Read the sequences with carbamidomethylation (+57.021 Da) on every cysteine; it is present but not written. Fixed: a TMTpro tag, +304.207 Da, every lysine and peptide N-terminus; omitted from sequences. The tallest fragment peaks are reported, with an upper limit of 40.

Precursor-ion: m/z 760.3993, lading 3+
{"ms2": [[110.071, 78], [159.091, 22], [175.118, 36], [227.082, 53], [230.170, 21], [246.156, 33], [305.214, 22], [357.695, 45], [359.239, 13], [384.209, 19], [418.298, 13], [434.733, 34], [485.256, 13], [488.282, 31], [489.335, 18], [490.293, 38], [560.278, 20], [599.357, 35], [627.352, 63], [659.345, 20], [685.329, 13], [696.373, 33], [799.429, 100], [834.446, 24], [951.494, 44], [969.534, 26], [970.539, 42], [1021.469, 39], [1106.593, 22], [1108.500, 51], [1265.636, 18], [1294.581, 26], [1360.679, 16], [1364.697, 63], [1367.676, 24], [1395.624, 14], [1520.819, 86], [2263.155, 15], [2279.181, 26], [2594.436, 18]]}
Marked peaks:
ion	m/z
imm(H)	110.071
y_1	175.118
y_2	246.156
intact tag	305.214
y_3	359.239
b_1	418.298
y_4	488.282
b_2	489.335
y_7	799.429
b_5	834.446
y_9	969.534
y_10	1106.593
b_10	1367.676
prec	2279.181
Sequences that fit: {"IACQGPQNHGLPVDEIAR": 0.99}
Mods: only the fixed ones
Intensity explained: 35%
Precursor neutral mass: 2278.176 Da
Order not shown by the fragments: C3-G5, P6-N8, P12-D14

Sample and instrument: The digest was prepared with trypsin. Note that the instrument was Orbitrap Exploris 480. The software merged each recognised isotope cluster into one peak at charge 1.